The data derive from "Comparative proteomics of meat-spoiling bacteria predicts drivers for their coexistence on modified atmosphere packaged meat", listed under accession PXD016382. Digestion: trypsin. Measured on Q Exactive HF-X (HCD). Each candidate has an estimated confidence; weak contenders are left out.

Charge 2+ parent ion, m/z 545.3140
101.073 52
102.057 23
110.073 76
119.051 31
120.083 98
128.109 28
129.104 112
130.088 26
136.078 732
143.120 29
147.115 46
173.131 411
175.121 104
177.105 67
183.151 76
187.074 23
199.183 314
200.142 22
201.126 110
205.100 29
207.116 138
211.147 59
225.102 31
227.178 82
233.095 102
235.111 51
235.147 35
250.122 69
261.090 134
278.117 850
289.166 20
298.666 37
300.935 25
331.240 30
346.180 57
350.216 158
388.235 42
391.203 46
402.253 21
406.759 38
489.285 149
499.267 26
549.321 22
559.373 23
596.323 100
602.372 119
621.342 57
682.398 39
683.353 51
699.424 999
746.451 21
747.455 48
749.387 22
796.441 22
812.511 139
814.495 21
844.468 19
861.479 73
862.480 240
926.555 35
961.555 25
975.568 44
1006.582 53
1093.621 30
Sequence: YNLPITVNR
Confidence: very high
Formula: C49H80N14O14
Cleavages seen: 8 of 8
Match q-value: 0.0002
Protein: Glutamate-1-semialdehyde 2,1-aminomutase (hemL, A0AAW9JUB4)
Residues: 344-352
Organism: Carnobacterium maltaromaticum
Measured neutral mass: 1088.613 Da
Order taken from the database: none
Ion assignments: 136.078 is imm(Y), 173.131 is TV-CO internal, 175.121 is y1, 183.151 is LP-CO internal, 201.126 is TV internal, 211.147 is LP internal, 250.122 is a2, 261.090 is b2-NH3, 278.117 is b2, 289.166 is y2, 350.216 is y6^2+, 388.235 is y3, 391.203 is b3, 406.759 is y7^2+, 489.285 is y4, 602.372 is y5, 682.398 is y6-NH3, 699.424 is y6, 812.511 is y7, 926.555 is y8